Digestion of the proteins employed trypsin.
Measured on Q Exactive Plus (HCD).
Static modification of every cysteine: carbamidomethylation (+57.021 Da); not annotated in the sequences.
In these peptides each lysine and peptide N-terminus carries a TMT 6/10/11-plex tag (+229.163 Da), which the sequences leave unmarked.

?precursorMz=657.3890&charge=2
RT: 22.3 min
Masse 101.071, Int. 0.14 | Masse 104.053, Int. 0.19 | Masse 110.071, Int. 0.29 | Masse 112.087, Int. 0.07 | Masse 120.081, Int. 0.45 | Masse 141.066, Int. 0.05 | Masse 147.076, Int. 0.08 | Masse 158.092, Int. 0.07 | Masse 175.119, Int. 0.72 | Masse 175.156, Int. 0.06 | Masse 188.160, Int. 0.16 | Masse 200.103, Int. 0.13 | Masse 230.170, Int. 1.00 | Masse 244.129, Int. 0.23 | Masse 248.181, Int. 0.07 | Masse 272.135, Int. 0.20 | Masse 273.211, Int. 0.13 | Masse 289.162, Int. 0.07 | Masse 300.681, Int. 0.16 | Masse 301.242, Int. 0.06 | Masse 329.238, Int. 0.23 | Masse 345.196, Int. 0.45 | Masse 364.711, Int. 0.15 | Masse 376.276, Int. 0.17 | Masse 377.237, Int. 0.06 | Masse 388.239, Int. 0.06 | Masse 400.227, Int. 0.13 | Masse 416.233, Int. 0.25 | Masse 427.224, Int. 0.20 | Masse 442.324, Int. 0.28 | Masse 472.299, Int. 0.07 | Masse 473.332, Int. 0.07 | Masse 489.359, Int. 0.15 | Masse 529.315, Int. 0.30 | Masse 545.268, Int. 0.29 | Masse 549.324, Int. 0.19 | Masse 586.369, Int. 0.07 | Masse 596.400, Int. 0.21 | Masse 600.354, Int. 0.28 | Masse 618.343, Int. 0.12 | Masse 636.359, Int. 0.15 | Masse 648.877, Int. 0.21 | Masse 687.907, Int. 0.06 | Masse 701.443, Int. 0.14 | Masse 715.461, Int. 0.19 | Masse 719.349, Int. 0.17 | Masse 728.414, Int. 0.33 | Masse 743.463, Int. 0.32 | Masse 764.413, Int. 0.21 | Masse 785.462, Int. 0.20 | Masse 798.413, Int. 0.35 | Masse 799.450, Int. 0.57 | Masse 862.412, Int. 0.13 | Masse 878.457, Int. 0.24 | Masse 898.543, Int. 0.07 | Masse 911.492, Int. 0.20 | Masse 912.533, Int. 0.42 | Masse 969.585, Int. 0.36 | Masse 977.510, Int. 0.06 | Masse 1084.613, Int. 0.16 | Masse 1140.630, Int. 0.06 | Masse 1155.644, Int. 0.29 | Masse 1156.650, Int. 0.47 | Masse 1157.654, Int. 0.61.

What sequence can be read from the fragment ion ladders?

With a charge of 2+, the precursor at m/z 657.3890 amounts to 1312.763 Da as a neutral molecule.

y ions, from the C-terminus, starting at water plus a proton (19.018):
y1 175.119: +156.101 = R
y2 289.162: +114.043 = N
y(n) 586.369: +297.207 = an unread stretch
y(n) 785.462: +199.093 = perhaps A + Q (order unknown)
y(n) 898.543: +113.081 = L/I
y(n) 969.585: +71.042 = A
MH+ exceeds the last y ion by 344.19, corresponding to D with the terminal +229.16

b ladder, starting at 1.007 for a proton, read from the N-terminus:
b1 345.196: +344.189 = D with the terminal +229.16
b2 416.233: +71.037 = A
b3 529.315: +113.082 = L/I
b4 600.354: +71.039 = A
b5 728.414: +128.060 = Q
b6 799.450: +71.036 = A
b7 912.533: +113.083 = L/I
Going from the last b ion to the whole peptide (MH+ minus water): 383.23 = an unread stretch

Between the cleavages of b 912.533 and y 289.162, by the precursor mass: 113.08 = L/I

Peptide match DALAQALINR; calc. mass 1312.767 Da. Note that the steps do not separate L from I.

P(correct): 0.99
Labelled peaks:
230.170 → cleaved tag
175.119 → y1+
799.450 → b6+
345.196 → b1+
912.533 → b7+
969.585 → y9+
728.414 → b5+
529.315 → b3+
600.354 → b4+
416.233 → b2+
648.877 → parent-NH3++
785.462 → y7+
272.135 → y2-NH3+
101.071 → immonium Q
158.092 → y1-NH3+
898.543 → y8+
112.087 → immonium R-NH3
289.162 → y2+
586.369 → y5+
388.239 → a2+